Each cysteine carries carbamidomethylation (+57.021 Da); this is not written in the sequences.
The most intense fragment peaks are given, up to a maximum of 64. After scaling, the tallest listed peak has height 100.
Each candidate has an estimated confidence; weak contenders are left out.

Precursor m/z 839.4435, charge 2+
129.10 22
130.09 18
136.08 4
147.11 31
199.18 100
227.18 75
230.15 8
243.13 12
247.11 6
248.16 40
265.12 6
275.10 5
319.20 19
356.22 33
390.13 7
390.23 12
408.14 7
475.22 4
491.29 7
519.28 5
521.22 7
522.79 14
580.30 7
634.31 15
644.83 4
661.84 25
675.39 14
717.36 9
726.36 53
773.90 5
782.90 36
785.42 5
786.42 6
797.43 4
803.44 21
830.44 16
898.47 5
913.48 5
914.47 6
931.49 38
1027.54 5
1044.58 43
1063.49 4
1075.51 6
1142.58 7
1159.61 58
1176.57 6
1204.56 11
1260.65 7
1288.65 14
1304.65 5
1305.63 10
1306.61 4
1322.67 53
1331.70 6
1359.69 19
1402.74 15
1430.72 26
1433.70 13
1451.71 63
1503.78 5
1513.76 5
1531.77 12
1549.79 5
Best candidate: LLEYDLQQREAATK - high
Calculated monoisotopic mass: 1676.8733 Da; Precursor error: -0.5 ppm; Backbone bonds with an ion: 12 of 13; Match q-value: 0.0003; Neutral mass: 1676.872 Da; Specificity: one end was not made by the enzyme
What each peak is:
129.10 y1-H2O
130.09 y1-NH3
136.08 imm(Y)
147.11 y1
199.18 a2
227.18 b2
230.15 y2-H2O
243.13 int(LE)
248.16 y2
319.20 y3
356.22 b3
390.13 int(EYD-H2O)
390.23 y4
408.14 int(EYD)
491.29 a4
519.28 b4
521.22 int(LEYD)
522.79 y9^2
580.30 b9^2
634.31 b5
644.83 b10^2
661.84 y11^2
717.36 y12-H2O^2
726.36 y12^2
773.90 y13-H2O^2
782.90 y13^2
785.42 y7-H2O
786.42 y7-NH3
803.44 y7
830.44 p-H2O^2
913.48 y8-H2O
914.47 y8-NH3
931.49 y8
1027.54 y9-NH3
1044.58 y9
1142.58 b9-NH3
1159.61 b9
1260.65 a10
1288.65 b10
1322.67 y11
1331.70 a11
1359.69 b11
1402.74 a12
1430.72 b12
1433.70 y12-H2O
1451.71 y12
1503.78 a13
1513.76 b13-H2O
1531.77 b13

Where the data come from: For digestion, trypsin was used. MS2 spectra: HCD, acquired on Orbitrap Exploris 480.